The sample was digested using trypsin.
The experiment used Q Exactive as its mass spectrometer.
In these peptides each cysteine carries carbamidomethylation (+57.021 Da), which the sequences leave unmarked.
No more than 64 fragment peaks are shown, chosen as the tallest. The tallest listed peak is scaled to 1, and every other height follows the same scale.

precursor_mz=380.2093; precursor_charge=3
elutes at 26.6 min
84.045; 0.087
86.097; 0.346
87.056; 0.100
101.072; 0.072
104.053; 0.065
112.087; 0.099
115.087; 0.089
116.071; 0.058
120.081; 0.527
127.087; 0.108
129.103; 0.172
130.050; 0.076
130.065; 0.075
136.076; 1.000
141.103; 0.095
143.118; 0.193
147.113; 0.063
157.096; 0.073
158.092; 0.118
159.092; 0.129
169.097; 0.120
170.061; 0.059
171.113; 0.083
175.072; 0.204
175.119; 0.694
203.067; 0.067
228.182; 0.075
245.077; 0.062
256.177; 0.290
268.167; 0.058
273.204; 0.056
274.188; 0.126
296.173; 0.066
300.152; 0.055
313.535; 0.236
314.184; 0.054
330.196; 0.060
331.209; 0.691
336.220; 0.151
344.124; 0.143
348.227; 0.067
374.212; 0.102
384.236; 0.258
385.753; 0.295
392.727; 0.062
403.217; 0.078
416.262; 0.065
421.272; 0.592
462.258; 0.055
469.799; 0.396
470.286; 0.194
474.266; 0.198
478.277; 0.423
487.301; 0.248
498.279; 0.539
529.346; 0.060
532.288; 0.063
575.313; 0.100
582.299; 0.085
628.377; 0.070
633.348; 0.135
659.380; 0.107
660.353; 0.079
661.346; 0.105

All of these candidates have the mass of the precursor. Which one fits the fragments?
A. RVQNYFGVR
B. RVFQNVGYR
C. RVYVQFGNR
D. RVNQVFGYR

RVQNYFGVR, listed as A. Compare the matched b and y ions: 8 for A, 2 for B, 2 for C and 3 for D.

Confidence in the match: confident
Interpreted peaks: 175.119 y(1), 274.188 y(2), 331.209 y(3), 478.277 y(4), 256.177 b(2), 384.236 b(3), 498.279 b(4), 661.346 b(5), 158.092 y(1)-NH3, 314.184 y(3)-NH3, 228.182 a(2), 470.286 a(4), 633.348 a(5), 129.103 GV-CO internal, 157.096 GV internal, 84.045 Q-NH3 immonium, 87.056 N immonium, 101.072 Q immonium, 112.087 R-NH3 immonium, 120.081 F immonium, 136.076 Y immonium